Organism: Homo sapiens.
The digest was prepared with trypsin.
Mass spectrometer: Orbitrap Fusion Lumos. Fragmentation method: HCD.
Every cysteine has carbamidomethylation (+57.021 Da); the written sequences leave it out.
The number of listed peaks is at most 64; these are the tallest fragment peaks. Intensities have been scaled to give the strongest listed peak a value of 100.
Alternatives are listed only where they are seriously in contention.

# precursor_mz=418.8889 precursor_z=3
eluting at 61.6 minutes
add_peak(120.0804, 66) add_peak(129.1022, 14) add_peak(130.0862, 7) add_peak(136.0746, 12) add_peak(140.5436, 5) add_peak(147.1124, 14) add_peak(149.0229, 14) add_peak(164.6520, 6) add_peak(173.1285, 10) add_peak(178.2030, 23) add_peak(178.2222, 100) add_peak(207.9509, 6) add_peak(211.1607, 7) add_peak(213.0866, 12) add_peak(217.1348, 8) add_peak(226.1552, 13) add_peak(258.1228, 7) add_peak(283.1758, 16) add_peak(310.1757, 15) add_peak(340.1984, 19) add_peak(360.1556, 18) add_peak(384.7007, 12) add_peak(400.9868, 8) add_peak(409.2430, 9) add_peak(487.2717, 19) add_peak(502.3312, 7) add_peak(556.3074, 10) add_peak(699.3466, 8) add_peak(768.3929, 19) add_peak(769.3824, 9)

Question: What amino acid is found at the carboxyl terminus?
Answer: Lysine, written K.

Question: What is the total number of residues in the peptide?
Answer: Residue count: 9.

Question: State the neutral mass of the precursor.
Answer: Subtract 1.00728 from the m/z and multiply the result by 3: 1253.645 Da.

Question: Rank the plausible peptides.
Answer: K[GG]PFPDFVYK (0.99)

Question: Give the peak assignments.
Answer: 120.0804: Imm-F | 129.1022: y1-18 | 130.0862: y1-17 | 136.0746: Imm-Y | 147.1124: y1 | 213.0866: internal-PD | 310.1757: y2 | 340.1984: b2 | 360.1556: internal-FPD | 384.7007: y6^2+ | 409.2430: y3 | 487.2717: b3 | 556.3074: y4 | 699.3466: b5 | 768.3929: y6

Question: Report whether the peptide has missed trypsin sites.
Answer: The peptide contains none.

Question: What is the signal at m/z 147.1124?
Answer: The signal at m/z 147.1124 corresponds to y1, namely the last residue (K), charge 1+.

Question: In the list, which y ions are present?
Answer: y1, y2, y3, y4 and y6.

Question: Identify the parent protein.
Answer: Dihydropyrimidinase-related protein 2 (DPYSL2, Q16555), residues 472 to 480.